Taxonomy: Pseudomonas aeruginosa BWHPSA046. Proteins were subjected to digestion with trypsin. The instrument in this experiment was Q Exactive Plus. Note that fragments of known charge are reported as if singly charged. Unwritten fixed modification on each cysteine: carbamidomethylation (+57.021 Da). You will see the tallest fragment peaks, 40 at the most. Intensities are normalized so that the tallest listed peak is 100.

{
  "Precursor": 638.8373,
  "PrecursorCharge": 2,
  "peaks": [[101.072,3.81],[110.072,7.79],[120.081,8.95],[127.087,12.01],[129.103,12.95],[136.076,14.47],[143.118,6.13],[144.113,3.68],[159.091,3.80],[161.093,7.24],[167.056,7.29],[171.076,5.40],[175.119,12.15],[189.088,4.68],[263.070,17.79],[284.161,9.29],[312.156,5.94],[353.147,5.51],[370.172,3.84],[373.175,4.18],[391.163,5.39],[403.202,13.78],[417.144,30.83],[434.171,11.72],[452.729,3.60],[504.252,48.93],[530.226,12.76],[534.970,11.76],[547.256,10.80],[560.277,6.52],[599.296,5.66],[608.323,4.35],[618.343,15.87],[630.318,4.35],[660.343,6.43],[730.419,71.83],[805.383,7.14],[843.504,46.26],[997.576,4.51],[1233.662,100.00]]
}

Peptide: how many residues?
Number of residues: 11.

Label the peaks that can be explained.
y1 175.119 | b2 263.070 | b3-CH4SO 370.172 | y4 403.202 | b3-NH3 417.144 | b3 434.171 | y5 504.252 | b4-NH3 530.226 | b4 547.256 | p-NH3 2+ 630.318 | b5 660.343 | y7 730.419 | y8 843.504 | y9-NH3 997.576

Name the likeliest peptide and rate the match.
M(+15.99)DK(+43.01)LIITGGNR
Reliability: 0.90

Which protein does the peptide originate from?
UDP-N-acetylglucosamine 1-carboxyvinyltransferase (murA, Q9HVW7), residues 1 to 11.

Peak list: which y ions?
y1, y4, y5, y7 and y8.

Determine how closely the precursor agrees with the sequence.
Referenced to the computed m/z of 638.8375, the error is -0.4 ppm.